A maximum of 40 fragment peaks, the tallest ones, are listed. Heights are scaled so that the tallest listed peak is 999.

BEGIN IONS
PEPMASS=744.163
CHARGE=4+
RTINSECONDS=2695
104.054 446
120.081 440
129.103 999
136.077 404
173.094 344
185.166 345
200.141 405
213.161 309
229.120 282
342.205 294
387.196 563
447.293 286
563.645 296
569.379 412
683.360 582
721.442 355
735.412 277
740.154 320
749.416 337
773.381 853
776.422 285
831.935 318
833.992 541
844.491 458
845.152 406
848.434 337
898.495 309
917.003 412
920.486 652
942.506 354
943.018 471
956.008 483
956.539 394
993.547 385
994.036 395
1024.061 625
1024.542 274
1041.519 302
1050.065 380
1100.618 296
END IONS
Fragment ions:
m/z 569.379: y(5)
m/z 721.442: y(13)^2
m/z 943.018: y(17)^2
m/z 848.434: b(8)
m/z 120.081: imm. F
m/z 136.077: imm. Y
Best match: TRATFAEALQDAEKYVGKTPNILALPR (tentative)

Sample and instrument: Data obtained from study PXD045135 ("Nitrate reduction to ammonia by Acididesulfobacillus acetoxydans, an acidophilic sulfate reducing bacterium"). Sample: Acididesulfobacillus acetoxydans. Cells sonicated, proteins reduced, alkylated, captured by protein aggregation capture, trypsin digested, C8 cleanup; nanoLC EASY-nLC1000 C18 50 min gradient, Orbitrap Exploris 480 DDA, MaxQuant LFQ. Protease: trypsin. Instrument = Orbitrap Exploris 480; fragmentation = HCD.